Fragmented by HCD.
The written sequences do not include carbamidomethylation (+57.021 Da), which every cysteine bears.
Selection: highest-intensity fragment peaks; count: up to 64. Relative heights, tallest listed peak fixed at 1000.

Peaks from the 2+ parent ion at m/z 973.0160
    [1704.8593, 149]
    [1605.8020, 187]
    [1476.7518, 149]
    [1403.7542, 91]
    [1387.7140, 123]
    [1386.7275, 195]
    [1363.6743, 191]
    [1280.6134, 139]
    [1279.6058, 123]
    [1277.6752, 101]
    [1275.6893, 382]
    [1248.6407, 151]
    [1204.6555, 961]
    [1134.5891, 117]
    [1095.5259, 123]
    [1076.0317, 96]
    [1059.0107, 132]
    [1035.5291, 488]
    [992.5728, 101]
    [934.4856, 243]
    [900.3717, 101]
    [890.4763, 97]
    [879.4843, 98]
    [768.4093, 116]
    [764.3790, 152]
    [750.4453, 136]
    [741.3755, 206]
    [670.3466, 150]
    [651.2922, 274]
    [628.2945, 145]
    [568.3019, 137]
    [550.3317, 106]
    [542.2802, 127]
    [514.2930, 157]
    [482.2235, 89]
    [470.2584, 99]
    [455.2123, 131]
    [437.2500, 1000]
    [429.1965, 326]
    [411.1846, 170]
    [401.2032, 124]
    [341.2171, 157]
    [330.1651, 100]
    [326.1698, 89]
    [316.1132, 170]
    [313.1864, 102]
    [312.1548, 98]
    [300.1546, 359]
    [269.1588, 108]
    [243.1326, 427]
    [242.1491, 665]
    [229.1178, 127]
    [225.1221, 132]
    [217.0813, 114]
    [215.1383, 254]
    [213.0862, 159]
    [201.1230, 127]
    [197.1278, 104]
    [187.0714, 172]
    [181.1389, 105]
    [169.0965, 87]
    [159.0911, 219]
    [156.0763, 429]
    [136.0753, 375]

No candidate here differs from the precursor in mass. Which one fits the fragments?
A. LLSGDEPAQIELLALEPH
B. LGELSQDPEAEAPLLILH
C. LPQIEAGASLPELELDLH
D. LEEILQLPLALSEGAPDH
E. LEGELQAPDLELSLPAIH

(E)

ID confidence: 99%
Assigned peaks:
  156.08 y1+
  169.10 internal-AP
  187.07 internal-EG
  201.12 internal-LS
  213.09 internal-PD
  215.14 a2+
  225.12 b2-H2O+
  229.12 internal-DL
  242.15 internal-LQ
  243.13 b2+
  269.16 y2+
  300.15 b3+
  312.15 internal-ELS-H2O
  313.19 internal-LQA
  316.11 internal-EGE
  326.17 internal-PDL
  330.17 internal-ELS
  401.20 a4+
  411.18 b4-H2O+
  429.20 b4+
  437.25 y4+
  455.21 internal-PDLE
  542.28 b5+
  550.33 y5+
  670.35 b6+
  741.38 b7+
  750.45 y7+
  879.48 y8+
  992.57 y9+
  1204.66 y11+
  1275.69 y12+
  1386.73 y13-NH3+
  1403.75 y13+